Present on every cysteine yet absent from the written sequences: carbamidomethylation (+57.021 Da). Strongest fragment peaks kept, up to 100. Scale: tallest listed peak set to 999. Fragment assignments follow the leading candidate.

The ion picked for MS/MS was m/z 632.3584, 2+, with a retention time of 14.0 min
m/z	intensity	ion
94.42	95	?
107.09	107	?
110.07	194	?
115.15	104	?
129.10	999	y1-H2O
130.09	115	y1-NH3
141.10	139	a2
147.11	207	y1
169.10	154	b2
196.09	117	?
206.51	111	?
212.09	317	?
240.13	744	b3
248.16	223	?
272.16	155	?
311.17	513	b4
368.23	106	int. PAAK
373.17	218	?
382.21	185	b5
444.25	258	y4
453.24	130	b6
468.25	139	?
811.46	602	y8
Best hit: PAAAAAPAAKPEAK [near certain, 99%]
Mods: none
Molecular formula: C56H94N16O17
Calculated mass: 1262.6983 Da
Cleavages seen: 7 of 13
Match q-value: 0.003
Observed mass: 1262.702 Da
Residues the ladder does not order: P1-A2, P7-K10, P11-A13

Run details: The sample: organism: human gut metagenome; material: feces; clinical group: healthy; extract: protein fraction from sequential DNA/RNA/protein extraction, in-gel tryptic digest. Digest: trypsin. Spectrometer: Q Exactive HF.